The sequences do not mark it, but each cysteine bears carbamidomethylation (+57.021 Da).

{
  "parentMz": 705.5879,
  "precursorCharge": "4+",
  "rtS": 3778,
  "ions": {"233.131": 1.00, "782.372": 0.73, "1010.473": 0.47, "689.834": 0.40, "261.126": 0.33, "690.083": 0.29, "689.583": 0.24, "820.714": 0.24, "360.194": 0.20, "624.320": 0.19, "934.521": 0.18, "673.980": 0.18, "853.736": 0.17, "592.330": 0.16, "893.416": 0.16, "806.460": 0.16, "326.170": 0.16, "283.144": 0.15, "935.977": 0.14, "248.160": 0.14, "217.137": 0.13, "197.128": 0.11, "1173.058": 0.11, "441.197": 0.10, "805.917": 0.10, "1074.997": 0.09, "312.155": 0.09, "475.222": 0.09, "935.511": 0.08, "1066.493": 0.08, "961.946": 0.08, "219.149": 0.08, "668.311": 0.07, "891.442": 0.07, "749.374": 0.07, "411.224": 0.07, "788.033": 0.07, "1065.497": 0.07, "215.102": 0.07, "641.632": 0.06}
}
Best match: M(+15.99)IVDPVEPHGEMKFQWDLNAW(+31.99)TK (prob. 0.20); else M(+15.99)IVDPVEPHGEMKFQW(+31.99)DLNAWTK (prob. 0.20)
Neutral mass: 2818.322 Da
Peaks accounted for (first sequence):
y2: 248.16
y8: 1065.50
y14++: 893.42
y15++: 961.95
y15+++: 641.63
y16++: 1010.47
y16+++: 673.98
y17++: 1075.00
y19++: 1173.06
y19+++: 782.37
y20+++: 820.71
y21+++: 853.74
b2: 261.13
b3: 360.19
b4: 475.22
b2-CH4SO: 197.13
b4-CH4SO: 411.22
a2: 233.13
p-CH4SO++++: 689.58
VD internal: 215.10
VDP internal: 312.16
PVE internal: 326.17
DPVE internal: 441.20
p-CH4SO++++ 13C: 689.83
p-CH4SO++++ 13C2: 690.08
y8 13C: 1066.49

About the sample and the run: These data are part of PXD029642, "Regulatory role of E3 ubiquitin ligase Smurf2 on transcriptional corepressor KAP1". Sample source (organism): Homo sapiens. Recorded for this sample: strain: HEK293T; material: cells; genotype: FLAG-KAP1 overexpression. Cleavage enzyme: trypsin. Instrument used: Q Exactive. Fragmentation used: HCD.